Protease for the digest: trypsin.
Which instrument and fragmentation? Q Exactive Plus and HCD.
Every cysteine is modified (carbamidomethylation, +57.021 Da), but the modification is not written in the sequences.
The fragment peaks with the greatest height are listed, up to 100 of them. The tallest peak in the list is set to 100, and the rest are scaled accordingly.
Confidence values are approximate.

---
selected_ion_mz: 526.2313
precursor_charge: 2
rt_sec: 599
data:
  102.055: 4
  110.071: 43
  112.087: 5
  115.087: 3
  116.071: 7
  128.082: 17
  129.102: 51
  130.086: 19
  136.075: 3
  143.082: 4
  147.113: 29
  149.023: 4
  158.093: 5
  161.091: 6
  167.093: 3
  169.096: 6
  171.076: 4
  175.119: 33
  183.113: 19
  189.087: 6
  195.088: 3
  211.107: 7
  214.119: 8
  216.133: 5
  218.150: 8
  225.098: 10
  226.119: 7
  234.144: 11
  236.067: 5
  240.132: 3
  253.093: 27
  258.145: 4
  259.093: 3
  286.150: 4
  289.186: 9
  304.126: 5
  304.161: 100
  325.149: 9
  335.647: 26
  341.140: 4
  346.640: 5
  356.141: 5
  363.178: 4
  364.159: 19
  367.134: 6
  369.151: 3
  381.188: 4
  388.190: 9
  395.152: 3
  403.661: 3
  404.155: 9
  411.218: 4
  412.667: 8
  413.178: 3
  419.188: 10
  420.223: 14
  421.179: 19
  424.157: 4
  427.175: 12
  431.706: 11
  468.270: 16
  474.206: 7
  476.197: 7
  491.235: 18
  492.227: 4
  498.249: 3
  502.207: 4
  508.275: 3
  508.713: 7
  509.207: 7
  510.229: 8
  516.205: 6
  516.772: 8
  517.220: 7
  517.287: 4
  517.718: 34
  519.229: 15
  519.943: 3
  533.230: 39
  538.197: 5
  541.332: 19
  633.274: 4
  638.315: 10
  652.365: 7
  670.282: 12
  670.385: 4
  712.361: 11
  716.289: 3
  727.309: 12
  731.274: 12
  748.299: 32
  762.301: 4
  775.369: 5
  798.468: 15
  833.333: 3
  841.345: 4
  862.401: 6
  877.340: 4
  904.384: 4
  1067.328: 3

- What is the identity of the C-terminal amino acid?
  R = arginine.

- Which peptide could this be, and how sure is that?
  [Gln->pyro-Glu]-QVNGHNDER
How sure: confident

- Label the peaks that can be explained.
  m/z 304.16: y2
m/z 110.07: imm. H
m/z 533.23: y4
m/z 517.72: precursor-NH3²⁺
m/z 175.12: y1
m/z 748.30: b7
m/z 335.65: y5²⁺
m/z 421.18: y7²⁺
m/z 183.11: a2
m/z 364.16: y6²⁺
m/z 491.24: a5
m/z 519.23: b5
m/z 727.31: y6
m/z 670.28: y5
m/z 731.27: b7-NH3
m/z 419.19: y3
m/z 325.15: b3
m/z 412.67: y7-NH3²⁺
m/z 214.12: internal VN
m/z 517.22: precursor-H2O²⁺
m/z 211.11: b2
m/z 367.13: internal HND
m/z 516.21: y4-NH3
m/z 158.09: y1-NH3
m/z 112.09: imm. R-NH3
m/z 286.15: y2-H2O
m/z 633.27: b6
m/z 502.21: b5-NH3
m/z 102.06: imm. E
m/z 877.34: b8
m/z 841.35: y7
m/z 424.16: internal GHND
m/z 195.09: internal GH
m/z 167.09: internal GH-CO
Probable second peptide in the scan: STSHSFDAAK, 2+, precursor 525.75. Ions: y1 147.11, b2 189.09, y2 218.15, y3 289.19, b4 413.18, y6 638.32, b7 762.30, y7 775.37, y8 862.40